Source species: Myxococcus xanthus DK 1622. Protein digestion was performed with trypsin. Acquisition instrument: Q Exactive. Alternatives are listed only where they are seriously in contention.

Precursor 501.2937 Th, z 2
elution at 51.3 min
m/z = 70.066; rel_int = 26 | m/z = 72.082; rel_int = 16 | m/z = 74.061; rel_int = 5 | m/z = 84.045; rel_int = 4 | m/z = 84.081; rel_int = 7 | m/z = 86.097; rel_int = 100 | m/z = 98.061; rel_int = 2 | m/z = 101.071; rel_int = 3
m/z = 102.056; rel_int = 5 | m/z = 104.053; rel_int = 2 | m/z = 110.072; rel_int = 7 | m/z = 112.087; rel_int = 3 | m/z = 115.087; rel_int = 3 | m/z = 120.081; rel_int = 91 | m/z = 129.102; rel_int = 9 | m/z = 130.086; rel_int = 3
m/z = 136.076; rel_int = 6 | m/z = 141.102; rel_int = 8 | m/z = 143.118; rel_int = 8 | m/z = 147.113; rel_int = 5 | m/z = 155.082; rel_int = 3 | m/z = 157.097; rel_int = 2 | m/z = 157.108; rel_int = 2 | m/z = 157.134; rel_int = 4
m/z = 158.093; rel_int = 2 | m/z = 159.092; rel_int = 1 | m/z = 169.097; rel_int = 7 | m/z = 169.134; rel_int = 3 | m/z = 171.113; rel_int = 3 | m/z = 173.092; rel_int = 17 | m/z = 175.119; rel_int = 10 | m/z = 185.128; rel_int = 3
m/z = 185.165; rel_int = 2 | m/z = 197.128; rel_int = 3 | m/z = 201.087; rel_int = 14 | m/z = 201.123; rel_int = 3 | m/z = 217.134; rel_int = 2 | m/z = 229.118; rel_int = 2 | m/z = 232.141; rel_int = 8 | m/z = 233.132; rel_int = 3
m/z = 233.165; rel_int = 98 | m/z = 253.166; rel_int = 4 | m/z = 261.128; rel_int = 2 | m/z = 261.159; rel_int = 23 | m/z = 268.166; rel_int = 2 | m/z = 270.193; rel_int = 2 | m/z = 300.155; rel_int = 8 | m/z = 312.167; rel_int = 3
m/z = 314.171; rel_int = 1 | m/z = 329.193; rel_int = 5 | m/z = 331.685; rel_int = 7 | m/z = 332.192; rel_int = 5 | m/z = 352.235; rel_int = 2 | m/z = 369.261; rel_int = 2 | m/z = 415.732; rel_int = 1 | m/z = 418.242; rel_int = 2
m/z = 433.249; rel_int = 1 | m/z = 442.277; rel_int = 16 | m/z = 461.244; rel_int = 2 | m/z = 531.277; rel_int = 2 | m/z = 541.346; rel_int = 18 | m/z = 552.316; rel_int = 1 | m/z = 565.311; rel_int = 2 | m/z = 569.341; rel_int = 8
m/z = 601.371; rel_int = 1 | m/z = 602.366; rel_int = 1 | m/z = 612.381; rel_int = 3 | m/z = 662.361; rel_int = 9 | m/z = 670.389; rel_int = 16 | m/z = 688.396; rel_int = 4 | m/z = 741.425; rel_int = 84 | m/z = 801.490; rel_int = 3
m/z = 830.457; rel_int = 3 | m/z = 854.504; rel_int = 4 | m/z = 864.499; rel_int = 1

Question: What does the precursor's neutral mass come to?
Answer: With 1.00728 as the proton mass, (m/z − 1.00728) × 2 = 1000.573 Da.

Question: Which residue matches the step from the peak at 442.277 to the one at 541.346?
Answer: A residue mass of 99.068, that of valine (V), matches the observed gap of 99.069.

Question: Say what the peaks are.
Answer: 86.097 = imm(L/I) | 233.165 = a2 | 120.081 = imm(F) | 741.425 = y7 | 70.066 = imm(P) | 261.159 = b2 | 541.346 = y5 | 173.092 = y2 | 670.389 = y6 | 72.082 = imm(V) | 442.277 = y4 | 201.087 = int AE | 300.155 = int AEV | 329.193 = y3 | 102.056 = imm(E) | 854.504 = y8 | 157.134 = int IA-CO | 84.045 = imm(E-H2O) | 185.128 = int IA | 112.087 = imm(R-NH3) | 155.082 = y2-H2O | 312.167 = y3-NH3 | 201.123 = int EV-CO | 369.261 = int VIR | 270.193 = int IR | 229.118 = int EV | 461.244 = b4 | 314.171 = int IAE

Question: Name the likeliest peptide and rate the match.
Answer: FIAEVIRPG
Confidence: 0.99